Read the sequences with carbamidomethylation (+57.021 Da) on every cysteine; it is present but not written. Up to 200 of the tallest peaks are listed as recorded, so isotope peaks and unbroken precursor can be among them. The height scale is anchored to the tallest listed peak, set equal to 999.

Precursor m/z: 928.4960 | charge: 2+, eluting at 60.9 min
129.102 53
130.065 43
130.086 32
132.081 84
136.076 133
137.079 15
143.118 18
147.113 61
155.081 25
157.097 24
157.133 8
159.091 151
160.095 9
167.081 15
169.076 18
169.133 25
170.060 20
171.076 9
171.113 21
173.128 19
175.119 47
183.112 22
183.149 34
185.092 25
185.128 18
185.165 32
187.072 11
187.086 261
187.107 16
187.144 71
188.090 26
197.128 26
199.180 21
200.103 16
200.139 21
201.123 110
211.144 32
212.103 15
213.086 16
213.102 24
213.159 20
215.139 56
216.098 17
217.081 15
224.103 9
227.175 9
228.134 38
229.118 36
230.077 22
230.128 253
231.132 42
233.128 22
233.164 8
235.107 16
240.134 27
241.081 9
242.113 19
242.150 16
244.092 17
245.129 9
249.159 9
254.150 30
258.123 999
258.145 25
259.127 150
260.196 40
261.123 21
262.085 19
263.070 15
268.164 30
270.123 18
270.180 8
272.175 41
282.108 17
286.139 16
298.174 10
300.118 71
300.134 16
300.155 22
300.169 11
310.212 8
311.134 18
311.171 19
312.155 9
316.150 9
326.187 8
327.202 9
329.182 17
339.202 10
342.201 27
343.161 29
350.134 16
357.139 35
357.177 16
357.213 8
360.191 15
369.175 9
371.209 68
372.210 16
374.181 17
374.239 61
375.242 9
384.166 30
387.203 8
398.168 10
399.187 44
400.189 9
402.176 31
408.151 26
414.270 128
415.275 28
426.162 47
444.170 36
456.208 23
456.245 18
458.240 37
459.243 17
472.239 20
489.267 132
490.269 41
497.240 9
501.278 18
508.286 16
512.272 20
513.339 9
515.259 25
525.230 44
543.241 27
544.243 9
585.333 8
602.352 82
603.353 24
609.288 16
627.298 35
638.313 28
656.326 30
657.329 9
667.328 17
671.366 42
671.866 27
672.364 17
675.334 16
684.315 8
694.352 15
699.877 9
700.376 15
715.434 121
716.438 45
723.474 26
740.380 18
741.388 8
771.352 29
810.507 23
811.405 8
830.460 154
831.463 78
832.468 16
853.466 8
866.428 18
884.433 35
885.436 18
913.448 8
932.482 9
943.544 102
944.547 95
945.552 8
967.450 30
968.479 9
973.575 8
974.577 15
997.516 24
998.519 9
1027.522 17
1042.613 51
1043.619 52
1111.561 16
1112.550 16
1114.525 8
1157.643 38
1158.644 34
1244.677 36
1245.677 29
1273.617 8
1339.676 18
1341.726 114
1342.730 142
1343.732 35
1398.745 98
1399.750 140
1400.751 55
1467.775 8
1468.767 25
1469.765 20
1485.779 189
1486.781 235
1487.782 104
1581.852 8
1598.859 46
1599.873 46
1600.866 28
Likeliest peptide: AWISGPSDVIDLIDNLK (confidence 0.99)
Elemental formula: C84H134N20O27 | Backbone bonds with an ion: 15 of 16 | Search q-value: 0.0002 | Organism: Acetivibrio thermocellus
Annotation:
mz,ion
147.113,y1
260.196,y2
374.239,y3
489.267,y4
602.352,y5
715.434,y6
830.460,y7
943.544,y8
1042.613,y9
1157.643,y10
1244.677,y11
1341.726,y12
671.366,y12(2+)
1398.745,y13
699.877,y13(2+)
1485.779,y14
1598.859,y15
258.123,b2
371.209,b3
458.240,b4
515.259,b5
913.448,b9
129.102,y1-18
130.086,y1-17
357.213,y3-17
472.239,y4-17
1467.775,y14-18
230.128,a2
155.081,int GP
157.097,int PS-28
167.081,int PS-18
173.128,int IS-28
183.112,int IS-18
185.092,int PS
185.165,int VI-28
199.180,int LI-28
200.139,int NL-28
201.123,int IS
213.159,int VI
224.103,int SGP-18
227.175,int LI
228.134,int NL
229.118,int ID
230.077,int DN
240.134,int ISG-18
242.113,int SGP
258.145,int ISG
272.175,int WI-28
282.108,int PSD-18
300.118,int PSD
300.169,int WI
342.201,int IDL
343.161,int IDN
357.139,int GPSD
387.203,int WIS
399.187,int PSDV
456.245,int LIDN
512.272,int PSDVI
627.298,int PSDVID
159.091,imm W
160.095,imm W isotope
231.132,a2 isotope
259.127,b2 isotope
372.210,b3 isotope
375.242,y3 isotope
400.189,int PSDV isotope
459.243,b4 isotope
490.269,y4 isotope
603.353,y5 isotope
671.866,y12(2+) isotope
672.364,y12(2+) 2nd isotope
700.376,y13(2+) isotope
716.438,y6 isotope
831.463,y7 isotope
832.468,y7 2nd isotope
944.547,y8 isotope
945.552,y8 2nd isotope
1043.619,y9 isotope
1158.644,y10 isotope
1245.677,y11 isotope
1342.730,y12 isotope
1343.732,y12 2nd isotope
1399.750,y13 isotope
1400.751,y13 2nd isotope
1486.781,y14 isotope
1487.782,y14 2nd isotope
1599.873,y15 isotope
1600.866,y15 2nd isotope

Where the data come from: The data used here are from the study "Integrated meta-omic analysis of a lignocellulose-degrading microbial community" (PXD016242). Cells separated from substrate by centrifugation, bead-beating lysis, SDS-PAGE with each lane cut into 16 slices, in-gel trypsin digestion, C18 desalting; nanoLC-MS/MS on Q Exactive, 90 min gradient, data-dependent top-10, label-free quantification. Sample conditions: organism: SEM1b microbial consortium (Ruminiclostridium thermocellum, Coprothermobacter proteolyticus, Methanothermobacter thermautotrophicus and others); material: cells from culture; medium: spruce cellulose medium; time: 18 h. Digest: trypsin. Fragmentation: HCD; instrument: Q Exactive.